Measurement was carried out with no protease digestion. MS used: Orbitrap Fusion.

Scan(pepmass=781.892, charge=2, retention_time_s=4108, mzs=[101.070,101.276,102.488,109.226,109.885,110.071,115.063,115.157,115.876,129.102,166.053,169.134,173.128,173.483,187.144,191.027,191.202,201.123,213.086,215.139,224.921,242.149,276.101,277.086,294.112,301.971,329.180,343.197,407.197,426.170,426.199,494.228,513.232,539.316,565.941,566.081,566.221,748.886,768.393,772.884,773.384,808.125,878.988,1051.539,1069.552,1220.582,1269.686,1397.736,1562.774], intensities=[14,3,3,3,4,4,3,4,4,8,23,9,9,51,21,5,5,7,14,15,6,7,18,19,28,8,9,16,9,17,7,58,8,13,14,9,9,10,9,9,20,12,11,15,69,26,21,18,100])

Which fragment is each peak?
166.05 [y1 +M[Oxidation]], 294.11 [y2 +Q], 407.20 [y3 +L], 494.23 [y4 +S], 1220.58 [y11], 215.14 [b2 +TL], 343.20 [b3 +Q], 539.32 [b5 +PV], 768.39 [b7 +DN], 1069.55 [b10 +STI], 1397.74 [b13 +SLQ], 276.10 [y2-H2O], 277.09 [y2-NH3], 1051.54 [b10-H2O], 187.14 [a2], 772.88 [parent-H2O(2+)], 773.38 [parent-NH3(2+)], 1562.77 [parent], 173.13 [internal-IS-CO], 201.12 [internal-IS], 242.15 [internal-LQ], 329.18 [internal-SLQ], 426.20 [internal-PVDN], 513.23 [internal-PVDNS], 101.07 [immonium Q]

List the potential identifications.
TLQPVDNSTISLQM[Oxidation]
Confidence in the match: confident

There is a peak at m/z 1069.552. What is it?
At m/z 1069.552 the ion is b10, which denotes the first 10 residues (TLQPVDNSTI), charge 1+.

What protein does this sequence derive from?
Calponin-3 (CNN3, Q15417), residues 234 to 247.

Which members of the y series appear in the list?
y1, y2, y3, y4 and y11.

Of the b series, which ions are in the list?
b2, b3, b5, b7, b10 and b13.